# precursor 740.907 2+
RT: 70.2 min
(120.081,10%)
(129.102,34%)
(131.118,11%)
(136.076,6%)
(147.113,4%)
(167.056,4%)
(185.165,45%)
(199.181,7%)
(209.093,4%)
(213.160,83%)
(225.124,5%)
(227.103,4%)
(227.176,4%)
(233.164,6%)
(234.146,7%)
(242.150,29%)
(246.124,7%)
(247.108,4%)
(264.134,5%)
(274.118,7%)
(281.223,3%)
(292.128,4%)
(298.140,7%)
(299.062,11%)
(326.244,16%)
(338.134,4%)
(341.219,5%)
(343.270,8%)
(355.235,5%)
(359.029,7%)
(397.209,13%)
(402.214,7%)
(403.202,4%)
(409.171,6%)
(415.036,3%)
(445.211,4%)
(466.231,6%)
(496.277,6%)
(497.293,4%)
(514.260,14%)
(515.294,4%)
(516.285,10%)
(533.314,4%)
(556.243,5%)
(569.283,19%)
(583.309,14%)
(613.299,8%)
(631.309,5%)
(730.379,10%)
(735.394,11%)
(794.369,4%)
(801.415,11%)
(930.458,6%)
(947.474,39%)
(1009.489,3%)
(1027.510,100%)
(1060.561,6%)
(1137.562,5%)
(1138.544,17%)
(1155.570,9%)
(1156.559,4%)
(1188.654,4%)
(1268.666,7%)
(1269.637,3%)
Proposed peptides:
1. VLIQPEAFSVYSK: 99%
Mods: none | Theoretical neutral mass: 1479.7973 Da | Share of listed intensity explained: 68% | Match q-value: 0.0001 | From protein: Protein PML (Pml, Q60953) | Protein positions: 648-660 | Protein's organism: Mus musculus | Precursor neutral mass: 1479.799 Da
Fragment ions: imm(F) (120.081) | y_1-18 (129.102) | imm(Y) (136.076) | y_1 (147.113) | a_2 (185.165) | internal-LI-28 (199.181) | internal-PE-18 (209.093) | b_2 (213.160) | internal-PE (227.103) | internal-LI (227.176) | y_2 (234.146) | internal-IQ (242.150) | internal-PEA (298.140) | b_3 (326.244) | internal-LIQ (355.235) | y_3 (397.209) | internal-PEAF (445.211) | y_4 (496.277) | y_9^2 (514.260) | y_10-18^2 (569.283) | y_5 (583.309) | internal-PEAFSV (631.309) | y_6 (730.379) | y_7 (801.415) | y_8 (930.458) | y_9 (1027.510) | y_10-18 (1137.562) | y_10-17 (1138.544) | y_10 (1155.570)

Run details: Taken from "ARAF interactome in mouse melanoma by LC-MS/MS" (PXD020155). The sample was prepared from Mus musculus. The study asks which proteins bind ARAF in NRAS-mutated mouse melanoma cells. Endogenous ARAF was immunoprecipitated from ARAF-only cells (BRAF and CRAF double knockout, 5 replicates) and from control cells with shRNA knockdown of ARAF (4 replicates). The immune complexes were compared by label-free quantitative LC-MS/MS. Experimental condition: strain: NRAS-mutated mouse melanoma cells; material: cultured melanoma cells; medium: HAM F-12 with 10% fetal bovine serum; extract: anti-ARAF immunoprecipitation, on-bead tryptic digest. The peptides come from proteins digested with trypsin. The mass spectrometer used was Q Exactive HF-X, with HCD as the fragmentation method.